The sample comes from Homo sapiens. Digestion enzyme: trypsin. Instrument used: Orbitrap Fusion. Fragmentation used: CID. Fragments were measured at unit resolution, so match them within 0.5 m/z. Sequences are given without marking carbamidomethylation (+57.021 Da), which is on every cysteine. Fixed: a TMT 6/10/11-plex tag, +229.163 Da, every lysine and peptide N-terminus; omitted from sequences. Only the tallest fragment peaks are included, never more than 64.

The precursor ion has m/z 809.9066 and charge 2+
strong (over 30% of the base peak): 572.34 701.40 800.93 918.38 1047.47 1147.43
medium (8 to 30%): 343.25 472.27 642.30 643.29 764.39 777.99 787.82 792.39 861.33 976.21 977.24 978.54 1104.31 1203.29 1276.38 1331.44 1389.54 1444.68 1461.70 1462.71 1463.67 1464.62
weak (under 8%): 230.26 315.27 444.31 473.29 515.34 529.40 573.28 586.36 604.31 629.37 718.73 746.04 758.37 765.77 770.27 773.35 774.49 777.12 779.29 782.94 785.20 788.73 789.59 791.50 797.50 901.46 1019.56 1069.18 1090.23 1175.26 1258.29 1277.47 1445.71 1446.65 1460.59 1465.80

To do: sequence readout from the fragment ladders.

Neutral precursor mass: 1617.799 Da, from m/z 809.9066 at charge 2+.

Starting from water plus a proton (19.018), the y series reads from the C-terminus:
y? 515.34: +496.32 = a gap (residues unknown)
y? 572.34: +57.00 = G
y? 701.40: +129.06 = E
y? 758.37: +56.97 = G
y? 918.38: +160.01 = C(+57.02)
y? 1147.43: +229.05 = possibly D + N, or Q + T (order not shown)
y? 1276.38: +128.95 = E
From: last y ion; to: whole peptide (MH+); difference: 342.43 = L/I with the terminal +229.16

b ladder (N-terminus first), start = proton (1.007):
b1 343.25: +342.24 = L/I with the terminal +229.16
b2 472.27: +129.02 = E
b3 529.40: +57.13 = G
b4 586.36: +56.96 = G
b6 861.33: +274.97 = possibly C(+57.02) + D, or F + Q, or M(+15.99) + Q (order not shown)
b? 1047.47: +186.14 = possibly W, or A + D, or E + G, or S + V (order not shown)
b? 1104.31: +56.84 = G
b? 1331.44: +227.13 = possibly A + R, or L/I + N, or Q + V (order not shown)
b? 1444.68: +113.24 = L/I
The last b ion falls 156.12 short of MH+ minus water, which corresponds to R

Joining the ladders at b 586.36 and y 918.38: 115.07 = D

Partial sequence: LEGGDCGEG<gap 227.13>LR. Each L may be isoleucine.

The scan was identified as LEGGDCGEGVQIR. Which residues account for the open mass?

VQ accounts for the 227.13 gap (calc. 227.127).
Whole peptide: calculated 1617.798 Da, measured 1617.799.

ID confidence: 99%
Peaks accounted for:
a1: 315.27
b1: 343.25
a2: 444.31
b2: 472.27
b2 M+1: 473.29
y4: 515.34
b3: 529.40
y5: 572.34
y5 M+1: 573.28
b4: 586.36
y6: 701.40
y7: 758.37
precursor-H2O^2: 800.93
b6: 861.33
y8-NH3: 901.46
y8: 918.38
b8: 1047.47
b9: 1104.31
y11: 1147.43
y12: 1276.38
y12 M+1: 1277.47
b11: 1331.44
b12: 1444.68
b12 M+1: 1445.71